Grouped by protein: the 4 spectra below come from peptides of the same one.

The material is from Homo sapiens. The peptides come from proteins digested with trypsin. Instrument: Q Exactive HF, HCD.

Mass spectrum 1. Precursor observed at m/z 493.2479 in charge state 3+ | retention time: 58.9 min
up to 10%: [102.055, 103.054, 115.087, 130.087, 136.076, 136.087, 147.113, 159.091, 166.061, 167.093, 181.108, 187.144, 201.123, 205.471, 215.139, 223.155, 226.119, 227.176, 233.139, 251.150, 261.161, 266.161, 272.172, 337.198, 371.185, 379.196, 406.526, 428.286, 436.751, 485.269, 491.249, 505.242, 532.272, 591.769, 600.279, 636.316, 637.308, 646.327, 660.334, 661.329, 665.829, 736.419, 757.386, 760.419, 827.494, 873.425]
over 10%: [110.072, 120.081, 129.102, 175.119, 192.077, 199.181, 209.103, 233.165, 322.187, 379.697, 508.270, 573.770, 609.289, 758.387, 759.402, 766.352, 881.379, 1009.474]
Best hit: FLAHKDEEWFR
Estimated probability: 0.99
Assignments:
mz,ion
102.055,immonium E
110.072,immonium H
120.081,immonium F
159.091,immonium W
175.119,y1
181.108,int. AH-CO
209.103,int. AH
233.165,a2
261.161,b2
266.161,int. HK
322.187,y2
337.198,int. AHK
406.526,y9 3+
505.242,y7 2+
508.270,y3
573.770,y8 2+
600.279,y9-H2O 2+
609.289,y9 2+
637.308,y4
665.829,y10 2+
766.352,y5
881.379,y6
1009.474,y7

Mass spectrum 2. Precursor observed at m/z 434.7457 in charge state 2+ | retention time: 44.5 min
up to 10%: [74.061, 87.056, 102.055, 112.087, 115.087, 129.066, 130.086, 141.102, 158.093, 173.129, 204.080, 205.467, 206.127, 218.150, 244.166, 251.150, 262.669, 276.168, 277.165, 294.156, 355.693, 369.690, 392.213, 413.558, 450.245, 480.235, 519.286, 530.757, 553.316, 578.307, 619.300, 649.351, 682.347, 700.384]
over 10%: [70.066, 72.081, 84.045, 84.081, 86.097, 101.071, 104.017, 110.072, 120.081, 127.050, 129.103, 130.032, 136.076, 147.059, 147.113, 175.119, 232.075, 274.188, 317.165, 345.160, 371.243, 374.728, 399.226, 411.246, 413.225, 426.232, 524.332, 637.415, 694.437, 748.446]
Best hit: C[+71.0371]GIIHVR
Estimated probability: 0.90
Assignments:
mz,ion
72.081,immonium V
86.097,immonium L/I
110.072,immonium H
112.087,immonium R-NH3
147.059,a1
158.093,y1-NH3
175.119,y1
204.080,a2
232.075,b2
251.150,int. IH
262.669,y4 2+
274.188,y2
317.165,a3
345.160,b3
411.246,y3
426.232,precursor-NH3 2+
524.332,y4
637.415,y5
694.437,y6

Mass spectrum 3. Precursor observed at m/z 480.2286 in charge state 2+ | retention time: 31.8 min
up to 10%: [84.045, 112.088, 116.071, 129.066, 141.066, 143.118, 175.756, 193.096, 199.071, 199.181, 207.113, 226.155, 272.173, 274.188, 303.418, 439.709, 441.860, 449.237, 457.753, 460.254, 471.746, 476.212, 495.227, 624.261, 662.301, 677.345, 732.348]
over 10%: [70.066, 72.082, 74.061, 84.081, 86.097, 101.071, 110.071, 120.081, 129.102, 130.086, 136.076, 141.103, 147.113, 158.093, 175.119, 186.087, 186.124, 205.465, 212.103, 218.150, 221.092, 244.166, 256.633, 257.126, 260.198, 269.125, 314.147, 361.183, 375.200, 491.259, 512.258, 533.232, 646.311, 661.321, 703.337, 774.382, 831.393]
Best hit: [+57.0215]-AGAGLGDGER
Estimated probability: 0.90
Assignments:
mz,ion
84.045,immonium E-H2O
86.097,immonium L/I
101.071,a1
112.088,immonium R-NH3
129.066,b1
158.093,a2
175.119,y1
186.087,b2
257.126,b3
314.147,b4
361.183,y3
476.212,y4
533.232,y5
646.311,y6
703.337,y7
774.382,y8
831.393,y9

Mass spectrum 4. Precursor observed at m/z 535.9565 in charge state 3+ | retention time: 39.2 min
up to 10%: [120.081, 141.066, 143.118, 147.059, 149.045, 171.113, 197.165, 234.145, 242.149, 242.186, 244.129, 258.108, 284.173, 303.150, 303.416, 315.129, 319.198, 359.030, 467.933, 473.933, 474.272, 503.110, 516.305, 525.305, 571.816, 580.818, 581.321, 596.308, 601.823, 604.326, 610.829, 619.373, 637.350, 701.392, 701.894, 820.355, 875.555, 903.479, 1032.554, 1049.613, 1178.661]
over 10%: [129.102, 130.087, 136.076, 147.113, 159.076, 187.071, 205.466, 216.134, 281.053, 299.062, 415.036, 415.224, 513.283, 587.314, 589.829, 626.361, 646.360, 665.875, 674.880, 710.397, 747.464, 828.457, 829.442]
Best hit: DAAGLEC[+71.0371]KPRPLHK
Estimated probability: 0.90
Assignments:
mz,ion
129.102,y1-H2O
130.087,y1-NH3
143.118,int. GL-CO
147.113,y1
159.076,a2
171.113,int. GL
187.071,b2
242.149,int. AGL
258.108,b3
284.173,y2
303.150,int. C[+71.0371]K
315.129,b4
473.933,y12 3+
525.305,y8 2+
580.818,y9-H2O 2+
581.321,y9-NH3 2+
589.829,y9 2+
596.308,b11-H2O 2+
665.875,y11-H2O 2+
674.880,y11 2+
701.392,y12-H2O 2+
701.894,y12-H2O 2+ iso1
710.397,y12 2+
747.464,y6
875.555,y7
1049.613,y8

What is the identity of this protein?
Serrate RNA effector molecule homolog (SRRT, Q9BXP5).

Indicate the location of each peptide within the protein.
FLAHKDEEWFR (188-198), AGAGLGDGER (291-300), DAAGLECKPRPLHK (406-419), CGIIHVR (640-646).

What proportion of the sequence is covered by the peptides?
Residue count: 42 covered of 876 total (5%).